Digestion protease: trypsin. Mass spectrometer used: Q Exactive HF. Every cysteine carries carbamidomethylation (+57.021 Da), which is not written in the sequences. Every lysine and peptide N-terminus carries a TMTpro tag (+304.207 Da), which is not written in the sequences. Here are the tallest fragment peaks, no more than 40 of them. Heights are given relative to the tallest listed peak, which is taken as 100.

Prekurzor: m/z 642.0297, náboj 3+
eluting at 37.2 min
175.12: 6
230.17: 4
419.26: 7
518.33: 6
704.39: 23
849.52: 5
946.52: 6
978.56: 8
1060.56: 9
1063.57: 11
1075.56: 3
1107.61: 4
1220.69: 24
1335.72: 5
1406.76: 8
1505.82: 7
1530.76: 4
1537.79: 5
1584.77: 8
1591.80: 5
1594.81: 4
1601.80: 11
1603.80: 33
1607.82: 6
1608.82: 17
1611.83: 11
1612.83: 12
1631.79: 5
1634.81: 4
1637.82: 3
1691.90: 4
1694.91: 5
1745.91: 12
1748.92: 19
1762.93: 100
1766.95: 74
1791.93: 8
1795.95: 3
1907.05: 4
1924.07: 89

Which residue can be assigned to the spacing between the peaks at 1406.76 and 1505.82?
That is a gap of 99.06, so it matches valine (V) (residue mass 99.07).

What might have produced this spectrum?
NVADLEEQNKR
How sure: very high

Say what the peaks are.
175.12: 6 y1
230.17: 4 n/a
419.26: 7 b1
518.33: 6 b2
704.39: 23 b4
849.52: 5 y4
946.52: 6 b6
978.56: 8 y5
1060.56: 9 n/a
1063.57: 11 n/a
1075.56: 3 b7
1107.61: 4 y6
1220.69: 24 y7
1335.72: 5 y8
1406.76: 8 y9
1505.82: 7 y10
1530.76: 4 n/a
1537.79: 5 n/a
1584.77: 8 n/a
1591.80: 5 n/a
1594.81: 4 n/a
1601.80: 11 n/a
1603.80: 33 n/a
1607.82: 6 n/a
1608.82: 17 n/a
1611.83: 11 n/a
1612.83: 12 n/a
1631.79: 5 n/a
1634.81: 4 n/a
1637.82: 3 n/a
1691.90: 4 n/a
1694.91: 5 n/a
1745.91: 12 n/a
1748.92: 19 n/a
1762.93: 100 n/a
1766.95: 74 n/a
1791.93: 8 n/a
1795.95: 3 n/a
1907.05: 4 n/a
1924.07: 89 prec

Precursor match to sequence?
The calculated value is m/z 642.0296, and the resulting error is +0.1 ppm.

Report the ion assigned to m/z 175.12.
m/z 175.12 is labelled y1, which refers to the last residue (R), charge 1+.

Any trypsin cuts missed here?
1; cleavage was missed after K10.